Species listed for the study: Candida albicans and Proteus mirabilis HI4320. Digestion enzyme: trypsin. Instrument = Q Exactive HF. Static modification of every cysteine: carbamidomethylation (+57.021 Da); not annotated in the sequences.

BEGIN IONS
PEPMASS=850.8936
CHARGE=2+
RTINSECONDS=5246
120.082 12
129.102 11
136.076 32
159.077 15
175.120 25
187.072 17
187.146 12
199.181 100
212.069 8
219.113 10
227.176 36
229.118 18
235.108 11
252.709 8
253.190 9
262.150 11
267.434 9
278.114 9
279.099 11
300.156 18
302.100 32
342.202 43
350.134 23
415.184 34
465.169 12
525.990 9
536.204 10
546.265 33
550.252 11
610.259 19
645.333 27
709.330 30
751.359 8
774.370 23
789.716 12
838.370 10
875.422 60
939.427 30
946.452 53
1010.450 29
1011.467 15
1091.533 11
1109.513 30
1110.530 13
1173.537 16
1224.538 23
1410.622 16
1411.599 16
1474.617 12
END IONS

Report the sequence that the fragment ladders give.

From precursor m/z 850.8936 and charge 2+, the neutral mass comes to 1699.773 Da.

Take water plus a proton (19.018) as the start and read the y series from the C-terminus:
y1 175.120: +156.102 = R
y2 262.150: +87.030 = S
y? 610.259: +348.109 = a gap of unknown composition
y? 709.330: +99.071 = V
y? 838.370: +129.040 = E
y? 939.427: +101.057 = T
y? 1010.450: +71.023 = A
y? 1474.617: +464.167 = a gap of unknown composition
End of the y ladder to MH+: 226.16 = maybe L/I + L/I

b series, read from the N-terminus, beginning at a proton (1.007):
b2 227.176: +226.169 = maybe L/I + L/I
b3 342.202: +115.026 = D
b? 1091.533: +749.331 = a gap of unknown composition

Given the precursor mass, the b ion at 342.202 and the y ion at 1010.450 break bonds that are 349.14 apart: a gap that may be W + Y (this step gives no order)

Combined: [226.169 Da]D[349.14 Da]ATEV[348.109 Da]SR. These steps give only the mass of each gap.

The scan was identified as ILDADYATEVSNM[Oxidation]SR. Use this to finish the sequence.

- IL: calculated 226.168, observed 226.169
- ADY: calculated 349.127, observed 349.14
- SNM[Oxidation]: calculated 348.110, observed 348.109
Total: 1699.772 Da calculated, 1699.773 Da from the precursor.

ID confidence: 99%
Assignments:
175.120: y1
262.150: y2
610.259: y5
709.330: y6
838.370: y7
939.427: y8
1010.450: y9
1173.537: y10
1474.617: y13
227.176: b2
342.202: b3
1091.533: b10
546.265: y5-CH4SO
645.333: y6-CH4SO
774.370: y7-CH4SO
875.422: y8-CH4SO
1410.622: y13-CH4SO
199.181: a2
300.156: int LDA
302.100: int DAD
350.134: int ADY
415.184: int LDAD
136.076: Y immonium